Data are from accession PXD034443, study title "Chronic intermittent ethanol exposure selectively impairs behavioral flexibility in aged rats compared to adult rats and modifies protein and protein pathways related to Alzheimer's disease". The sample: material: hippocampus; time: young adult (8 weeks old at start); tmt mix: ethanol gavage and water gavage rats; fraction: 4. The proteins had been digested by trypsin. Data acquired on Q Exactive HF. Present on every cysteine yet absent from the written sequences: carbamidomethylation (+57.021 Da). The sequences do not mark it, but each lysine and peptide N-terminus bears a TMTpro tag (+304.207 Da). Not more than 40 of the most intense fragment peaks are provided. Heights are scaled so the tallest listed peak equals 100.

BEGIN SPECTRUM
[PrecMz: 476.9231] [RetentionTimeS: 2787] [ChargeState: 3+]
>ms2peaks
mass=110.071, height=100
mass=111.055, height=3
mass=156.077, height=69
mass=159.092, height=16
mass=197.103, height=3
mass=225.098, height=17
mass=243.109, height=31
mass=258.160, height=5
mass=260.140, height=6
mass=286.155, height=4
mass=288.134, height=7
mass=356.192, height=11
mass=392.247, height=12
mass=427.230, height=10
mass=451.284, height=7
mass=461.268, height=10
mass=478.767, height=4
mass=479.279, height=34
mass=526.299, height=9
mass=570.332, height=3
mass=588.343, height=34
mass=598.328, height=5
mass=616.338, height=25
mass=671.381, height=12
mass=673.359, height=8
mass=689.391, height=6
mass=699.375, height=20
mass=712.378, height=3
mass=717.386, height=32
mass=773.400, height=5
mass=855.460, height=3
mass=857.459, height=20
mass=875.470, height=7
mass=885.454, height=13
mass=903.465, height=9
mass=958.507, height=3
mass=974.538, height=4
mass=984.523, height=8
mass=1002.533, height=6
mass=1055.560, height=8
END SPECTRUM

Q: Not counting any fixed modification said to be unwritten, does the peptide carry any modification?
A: Modifications to report: none.

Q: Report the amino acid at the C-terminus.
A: Residue: histidine (H).

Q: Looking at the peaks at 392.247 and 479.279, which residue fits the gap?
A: The distance between the peaks is 87.032, which fits the residue mass of serine (S), 87.032.

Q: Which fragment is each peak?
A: {"y1 +H": 156.077, "y2 +S": 243.109, "y3 +L": 356.192, "y4 +A": 427.230, "y5 +V": 526.299, "y6 +W": 712.378, "b1 +S": 392.247, "b2 +S": 479.279, "b3 +H": 616.338, "b4 +T": 717.386, "b5 +W": 903.465, "b6 +V": 1002.533, "y2-H2O": 225.098, "b2-H2O": 461.268, "b3-H2O": 598.328, "b4-H2O": 699.375, "b5-H2O": 885.454, "b6-H2O": 984.523, "b7-H2O": 1055.560, "a2": 451.284, "a3": 588.343, "a4": 689.391, "a5": 875.470, "a6": 974.538, "internal WV-CO": 258.160, "internal TW-CO": 260.140, "internal WV": 286.155, "internal TW": 288.134, "H immonium": 110.071, "W immonium": 159.092}

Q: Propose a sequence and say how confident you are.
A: SSHTWVALSH - very high

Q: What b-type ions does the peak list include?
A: b1, b2, b3, b4, b5 and b6.

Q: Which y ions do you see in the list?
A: y1, y2, y3, y4, y5 and y6.

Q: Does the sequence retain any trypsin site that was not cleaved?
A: The peptide contains none.

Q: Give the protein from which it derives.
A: Sodium/potassium-transporting ATPase subunit alpha-3 (Atp1a3, P06687), residues 404 to 413.